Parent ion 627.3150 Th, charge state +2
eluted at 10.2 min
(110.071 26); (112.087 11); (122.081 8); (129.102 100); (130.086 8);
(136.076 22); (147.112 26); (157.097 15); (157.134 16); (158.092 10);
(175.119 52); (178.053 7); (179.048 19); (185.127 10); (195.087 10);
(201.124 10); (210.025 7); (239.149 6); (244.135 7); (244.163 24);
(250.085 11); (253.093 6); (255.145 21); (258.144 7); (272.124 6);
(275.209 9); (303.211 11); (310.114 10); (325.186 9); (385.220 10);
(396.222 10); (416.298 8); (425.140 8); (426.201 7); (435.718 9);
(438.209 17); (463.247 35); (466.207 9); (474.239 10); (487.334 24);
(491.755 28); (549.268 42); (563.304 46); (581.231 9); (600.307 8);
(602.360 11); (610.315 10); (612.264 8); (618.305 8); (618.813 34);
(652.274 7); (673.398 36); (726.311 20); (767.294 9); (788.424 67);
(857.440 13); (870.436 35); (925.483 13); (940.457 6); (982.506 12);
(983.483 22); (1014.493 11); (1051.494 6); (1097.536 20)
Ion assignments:
175.119 y1 +R
303.211 y2 +K
416.298 y3 +I
487.334 y4 +A
602.360 y5 +D
673.398 y6 +A
788.424 y7 +D
925.483 y8 +H
463.247 y8^2+
982.506 y9 +G
491.755 y9^2+
1097.536 y10 +D
549.268 y10^2+
157.097 b2 +GV
272.124 b3 +D
466.207 b5 +GH
581.231 b6 +D
652.274 b7 +A
767.294 b8 +D
158.092 y1-17
129.102 a2
438.209 a5
618.305 precursor-18^2+
157.134 internal AI-28
185.127 internal AI
195.087 internal GH
253.093 internal HD
310.114 internal DGH
425.140 internal DGHD
110.071 H immonium
112.087 R-17 immonium
Sequence: GVDGHDADAIKR, firm, 99%
Formula: C51H84N18O19; Calculated monoisotopic mass: 1252.6160 Da; Explained intensity: 58%; Bonds covered: 10 of 11; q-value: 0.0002

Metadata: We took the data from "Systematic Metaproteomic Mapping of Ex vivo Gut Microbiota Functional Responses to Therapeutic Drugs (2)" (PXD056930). The sample: organism: human gut metagenome; material: feces (ex vivo cultured gut microbiota). Protease: trypsin. Data were collected with HCD fragmentation on Orbitrap Exploris 480.